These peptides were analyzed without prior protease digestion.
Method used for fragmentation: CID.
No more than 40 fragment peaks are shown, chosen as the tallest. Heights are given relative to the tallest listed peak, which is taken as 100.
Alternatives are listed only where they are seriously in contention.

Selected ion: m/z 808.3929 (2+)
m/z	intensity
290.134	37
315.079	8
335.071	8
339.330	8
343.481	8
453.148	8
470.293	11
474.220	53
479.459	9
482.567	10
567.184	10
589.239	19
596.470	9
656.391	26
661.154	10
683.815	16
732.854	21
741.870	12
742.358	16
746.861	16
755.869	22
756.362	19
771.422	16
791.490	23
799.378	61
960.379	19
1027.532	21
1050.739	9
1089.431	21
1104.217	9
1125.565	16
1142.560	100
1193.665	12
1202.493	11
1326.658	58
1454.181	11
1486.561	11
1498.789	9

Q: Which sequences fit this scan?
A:
  KATLLEDQQDPSPSS	0.99

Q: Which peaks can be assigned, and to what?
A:
290.134 y3
474.220 y5
589.239 y6
960.379 y9
1089.431 y10
656.391 b6
771.422 b7
1027.532 b9
1142.560 b10
1326.658 b12
755.869 b14++
1125.565 b10-NH3
746.861 b14-H2O++
799.378 parent-H2O++

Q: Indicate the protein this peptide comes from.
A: Echinoderm microtubule-associated protein-like 4 (EML4, Q9HC35), residues 967 to 981.

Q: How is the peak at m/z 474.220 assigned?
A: Peak at m/z 474.220, assigned y5: the last 5 residues (PSPSS), charge 1+.

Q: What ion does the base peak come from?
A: Ion: b10. m/z: 1142.560. Corresponds to the first 10 residues (KATLLEDQQD), charge 1+.

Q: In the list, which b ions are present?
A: b6, b7, b9, b10, b12 and b14.